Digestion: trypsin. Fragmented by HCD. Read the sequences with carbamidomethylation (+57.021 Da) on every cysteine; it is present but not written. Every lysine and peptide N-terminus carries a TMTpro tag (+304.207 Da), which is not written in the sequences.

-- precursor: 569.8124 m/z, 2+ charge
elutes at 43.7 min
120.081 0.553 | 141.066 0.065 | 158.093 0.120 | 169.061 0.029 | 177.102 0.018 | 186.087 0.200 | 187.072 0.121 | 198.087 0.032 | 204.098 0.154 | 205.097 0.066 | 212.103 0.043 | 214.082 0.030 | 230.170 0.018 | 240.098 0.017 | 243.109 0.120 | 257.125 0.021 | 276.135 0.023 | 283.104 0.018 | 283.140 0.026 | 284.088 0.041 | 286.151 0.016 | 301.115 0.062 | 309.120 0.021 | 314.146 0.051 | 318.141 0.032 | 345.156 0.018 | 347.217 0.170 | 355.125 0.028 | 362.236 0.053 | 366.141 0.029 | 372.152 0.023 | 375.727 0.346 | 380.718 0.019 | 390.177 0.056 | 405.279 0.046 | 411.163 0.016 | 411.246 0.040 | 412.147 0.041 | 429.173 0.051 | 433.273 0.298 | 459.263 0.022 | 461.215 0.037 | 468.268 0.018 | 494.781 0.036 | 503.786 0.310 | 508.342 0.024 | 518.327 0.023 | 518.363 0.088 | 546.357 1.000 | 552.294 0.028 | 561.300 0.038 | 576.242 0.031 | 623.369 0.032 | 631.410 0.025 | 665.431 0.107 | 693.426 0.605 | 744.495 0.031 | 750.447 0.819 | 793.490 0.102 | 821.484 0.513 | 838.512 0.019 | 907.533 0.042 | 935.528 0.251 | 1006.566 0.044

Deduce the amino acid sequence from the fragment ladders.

The precursor m/z of 569.8124 at charge 2+ translates to a neutral mass of 1137.610 Da.

With a proton (1.007) as the starting point, the b ladder from the N-terminus reads:
b1 362.236: +361.229 = G with the terminal +304.21
b2 433.273: +71.037 = A
b3 546.357: +113.084 = L/I
b4 693.426: +147.069 = F
b5 750.447: +57.021 = G
b6 821.484: +71.037 = A
b7 935.528: +114.044 = N
b8 1006.566: +71.038 = A
Between the last b ion and the whole peptide (MH+ - H2O): 114.04 = N

We match the spectrum to GALFGANAN, calculated mass 1137.610 Da. Caveat: nothing in these steps tells L from I.

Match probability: 0.99
What each peak is:
ion	m/z
immonium F	120.08
internal-FG-28	177.10
y2-18	186.09
y2-17	187.07
y2	204.10
internal-FG	205.10
internal-GAN	243.11
internal-ANA	257.13
internal-FGA	276.14
y3-17	301.12
internal-GANA	314.15
y3	318.14
b1	362.24
y4-17	372.15
internal-FGAN	390.18
a2	405.28
y5-17	429.17
b2	433.27
a3	518.36
b3	546.36
p-17^2	561.30
y6-17	576.24
a4	665.43
b4	693.43
b5	750.45
a6	793.49
b6	821.48
a7	907.53
b7	935.53
b8	1006.57